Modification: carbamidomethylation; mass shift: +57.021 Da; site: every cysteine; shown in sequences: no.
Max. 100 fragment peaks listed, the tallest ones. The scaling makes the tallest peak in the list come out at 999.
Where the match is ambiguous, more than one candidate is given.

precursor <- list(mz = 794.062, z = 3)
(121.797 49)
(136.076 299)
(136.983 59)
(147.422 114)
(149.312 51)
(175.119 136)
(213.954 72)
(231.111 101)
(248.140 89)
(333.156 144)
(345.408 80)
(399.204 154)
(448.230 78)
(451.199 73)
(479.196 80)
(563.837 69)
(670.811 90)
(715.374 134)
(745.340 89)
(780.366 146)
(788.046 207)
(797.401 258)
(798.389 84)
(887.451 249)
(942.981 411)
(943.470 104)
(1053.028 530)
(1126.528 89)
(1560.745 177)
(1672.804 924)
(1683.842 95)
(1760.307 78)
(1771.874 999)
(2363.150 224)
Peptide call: QFGYLVLTTSGGIMDHEEARR
Certainty: 0.90
Other contenders: none found
PTMs: none
Formula: C103H162N30O33S
Monoisotopic mass: 2379.1641 Da
Measured neutral mass: 2379.164 Da
Stretches of unproven order: Q1-F2, T8-D15, H16-R20
Peak annotations: y1 (175.119) | y6 (797.401) | y6(2+) (399.204) | y14(2+) (780.366) | y15 (1672.804) | y16 (1771.874) | y17(2+) (942.981) | y19(2+) (1053.028) | b3 (333.156) | y12-17(2+) (670.811) | b4-17 (479.196) | a2 (248.140) | Y immonium (136.076)

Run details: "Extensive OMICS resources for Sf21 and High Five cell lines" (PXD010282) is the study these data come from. The study's record names Spodoptera frugiperda and Trichoplusia ni. Experimental condition: strain: High Five; material: cells; extract: tryptic peptides, high pH reversed-phase prefractionated; method: MaxQuant Andromeda peak list, HCD FTMS. Enzyme: trypsin. Fragment peaks have been charge-reduced to 1+ wherever their charge could be determined.